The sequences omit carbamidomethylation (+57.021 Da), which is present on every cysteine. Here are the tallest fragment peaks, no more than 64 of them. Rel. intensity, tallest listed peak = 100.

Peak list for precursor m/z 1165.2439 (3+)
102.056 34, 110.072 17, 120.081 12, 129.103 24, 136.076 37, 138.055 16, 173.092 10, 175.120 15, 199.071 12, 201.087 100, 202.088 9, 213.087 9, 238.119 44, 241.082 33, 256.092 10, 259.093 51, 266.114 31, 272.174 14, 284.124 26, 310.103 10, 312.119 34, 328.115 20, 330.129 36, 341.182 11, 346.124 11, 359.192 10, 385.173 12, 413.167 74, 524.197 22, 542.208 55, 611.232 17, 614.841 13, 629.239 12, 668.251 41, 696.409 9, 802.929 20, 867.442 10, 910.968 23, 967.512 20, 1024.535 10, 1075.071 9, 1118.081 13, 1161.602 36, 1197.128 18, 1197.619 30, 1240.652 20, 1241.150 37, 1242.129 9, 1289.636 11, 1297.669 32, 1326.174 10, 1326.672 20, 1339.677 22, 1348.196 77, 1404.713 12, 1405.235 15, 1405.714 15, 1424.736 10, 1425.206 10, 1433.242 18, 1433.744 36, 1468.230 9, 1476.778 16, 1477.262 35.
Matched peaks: 175.12 is y1 +R, 272.17 is y2 +P, 614.84 is y11(2+), 802.93 is y14(2+) +YNV, 867.44 is y15(2+) +E, 910.97 is y16(2+) +S, 967.51 is y17(2+) +L, 1118.08 is y20(2+) +STL, 1161.60 is y21(2+) +S, 1197.13 is y22(2+) +A, 1240.65 is y23(2+) +S, 1297.67 is y24(2+) +N, 1348.20 is y25(2+) +T, 1404.71 is y26(2+) +I, 1433.24 is y27(2+) +G, 1476.78 is y28(2+) +S, 213.09 is b2 +[Gln->pyro-Glu]-QT, 284.12 is b3 +A, 413.17 is b4 +E, 542.21 is b5 +E, 629.24 is b6 +S, 696.41 is y6-NH3, 1424.74 is y13-NH3, 1339.68 is y25-NH3(2+), 1468.23 is y28-NH3(2+), 266.11 is b3-H2O, 524.20 is b5-H2O, 611.23 is b6-H2O, 668.25 is b7-H2O, 385.17 is a4, 173.09 is int(TA), 201.09 is int(AE), 241.08 is int(EE-H2O), 259.09 is int(EE), 312.12 is int(AEE-H2O), 328.12 is int(EES-H2O), 330.13 is int(AEE), 346.12 is int(EES), 359.19 is int(SGIT), 102.06 is immonium E, 136.08 is immonium Y, 1197.62 is y22(2+) M+1, 1241.15 is y23(2+) M+1, 1433.74 is y27(2+) M+1
Sequence: [Gln->pyro-Glu]-QTAEESGITNSASSTLLSEYNVTNNSVALRTPR
Est. probability: 99%
Modified residues: cyclisation to pyroglutamate on the N-terminus; Formula: C145H237N43O57; Explained intensity: 79%; Bonds covered: 19 of 32; Neutral mass: 3492.710 Da

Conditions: The sample was prepared from Homo sapiens. Sample details: material: peripheral blood mononuclear cells; treatment: inflammatory stimulation; extract: nuclear proteins; method: Q Exactive LC-MS/MS. Digestion protease: trypsin. These are HCD spectra.